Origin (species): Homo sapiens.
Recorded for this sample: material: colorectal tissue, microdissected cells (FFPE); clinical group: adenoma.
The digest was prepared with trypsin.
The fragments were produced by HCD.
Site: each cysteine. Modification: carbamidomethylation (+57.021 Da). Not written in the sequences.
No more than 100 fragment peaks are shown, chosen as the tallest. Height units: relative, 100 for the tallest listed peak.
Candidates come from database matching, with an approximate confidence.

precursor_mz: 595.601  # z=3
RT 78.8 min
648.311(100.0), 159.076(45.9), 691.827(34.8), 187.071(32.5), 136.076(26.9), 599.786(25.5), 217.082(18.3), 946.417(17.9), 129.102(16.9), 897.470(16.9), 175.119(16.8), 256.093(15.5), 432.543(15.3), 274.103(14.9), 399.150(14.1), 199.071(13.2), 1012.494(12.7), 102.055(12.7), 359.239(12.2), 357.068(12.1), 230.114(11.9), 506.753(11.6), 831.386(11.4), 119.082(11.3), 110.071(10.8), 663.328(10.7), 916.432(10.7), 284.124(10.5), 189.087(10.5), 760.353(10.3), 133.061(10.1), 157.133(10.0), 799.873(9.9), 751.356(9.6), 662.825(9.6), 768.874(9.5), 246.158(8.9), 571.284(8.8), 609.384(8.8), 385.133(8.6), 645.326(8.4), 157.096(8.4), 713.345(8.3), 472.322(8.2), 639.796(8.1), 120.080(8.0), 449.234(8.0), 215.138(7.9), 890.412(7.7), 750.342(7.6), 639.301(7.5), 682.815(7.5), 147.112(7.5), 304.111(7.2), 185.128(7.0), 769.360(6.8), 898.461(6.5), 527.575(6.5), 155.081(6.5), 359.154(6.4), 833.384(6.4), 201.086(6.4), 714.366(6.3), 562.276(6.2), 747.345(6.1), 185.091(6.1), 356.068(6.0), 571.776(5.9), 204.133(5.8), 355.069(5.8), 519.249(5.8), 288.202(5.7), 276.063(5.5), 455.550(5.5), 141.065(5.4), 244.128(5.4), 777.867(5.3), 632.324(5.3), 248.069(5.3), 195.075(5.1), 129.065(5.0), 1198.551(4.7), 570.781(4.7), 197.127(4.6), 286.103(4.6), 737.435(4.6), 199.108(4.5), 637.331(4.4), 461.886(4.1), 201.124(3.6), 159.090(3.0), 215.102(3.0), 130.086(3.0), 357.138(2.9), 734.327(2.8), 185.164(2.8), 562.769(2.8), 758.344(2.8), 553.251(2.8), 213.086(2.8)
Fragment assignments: 175.119: y1 +R | 246.158: y2 +A | 359.239: y3 +L | 472.322: y4 +L | 609.384: y5 +H | 737.435: y6 +Q | 897.470: y7 +C | 449.234: y7++ | 1012.494: y8 +N(deam) | 506.753: y8++ | 1198.551: y10 +GE | 599.786: y10++ | 648.311: y11++ +P | 691.827: y12++ +S | 799.873: y14++ +SE | 187.071: b2 +DA | 274.103: b3 +S | 562.276: y9-H2O++ | 639.301: y11-H2O++ | 639.796: y11-NH3++ | 682.815: y12-H2O++ | 747.345: y13-H2O++ | 256.093: b3-H2O | 385.133: b4-H2O | 159.076: a2 | 155.081: internal PG | 157.096: internal SP-CO | 157.133: internal LA-CO | 185.091: internal SP | 185.128: internal LA | 189.087: internal SE-CO | 199.071: internal SE-H2O | 217.082: internal SE | 248.069: internal N(deam)C-CO | 276.063: internal N(deam)C | 284.124: internal PGE | 286.103: internal SES-H2O | 304.111: internal SES | 399.150: internal PGEN(deam) | 102.055: imm E | 110.071: imm H
Candidate: DASESPGEN(deam)CQHLLAR (confidence 99%)
Modified residues: deamidation on N9
Molecular formula: C71H113N23O29S
Calculated mass: 1783.7795 Da
Share of listed intensity explained: 58%
Cleavages seen: 13 of 15
Protein: Tetratricopeptide repeat protein 38 (TTC38, Q5R3I4)
Location: 358-373
Order not shown by the fragments: D1-A2, G7-E8